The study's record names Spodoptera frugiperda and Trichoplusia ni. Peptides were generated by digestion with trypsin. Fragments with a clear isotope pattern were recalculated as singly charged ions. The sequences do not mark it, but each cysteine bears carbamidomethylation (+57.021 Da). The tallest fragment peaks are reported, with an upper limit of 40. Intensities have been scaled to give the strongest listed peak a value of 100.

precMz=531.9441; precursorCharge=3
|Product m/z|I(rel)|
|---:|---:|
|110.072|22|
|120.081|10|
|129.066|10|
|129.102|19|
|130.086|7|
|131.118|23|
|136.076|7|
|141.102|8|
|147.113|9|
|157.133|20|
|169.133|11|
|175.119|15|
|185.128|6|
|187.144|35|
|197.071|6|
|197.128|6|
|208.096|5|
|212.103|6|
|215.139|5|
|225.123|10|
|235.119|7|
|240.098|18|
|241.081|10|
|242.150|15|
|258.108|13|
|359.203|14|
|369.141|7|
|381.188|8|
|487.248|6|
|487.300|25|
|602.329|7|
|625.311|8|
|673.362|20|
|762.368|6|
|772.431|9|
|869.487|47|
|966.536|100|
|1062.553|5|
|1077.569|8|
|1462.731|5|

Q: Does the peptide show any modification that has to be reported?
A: Modifications to report: none.

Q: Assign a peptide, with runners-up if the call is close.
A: LQEQEPPVADKPSR (firm, 99%)

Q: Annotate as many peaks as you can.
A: 175.119 y1; 359.203 y3; 487.300 y4; 602.329 y5; 673.362 y6; 772.431 y7; 869.487 y8; 966.536 y9; 242.150 b2; 1077.569 y10-H2O; 1462.731 y13-H2O; 225.123 b2-NH3; 169.133 PV-CO internal; 197.128 PV internal; 240.098 QE-H2O internal; 258.108 QE internal

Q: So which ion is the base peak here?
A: Assignment for m/z 966.536: y9, i.e. the last 9 residues (PPVADKPSR), charge 1+.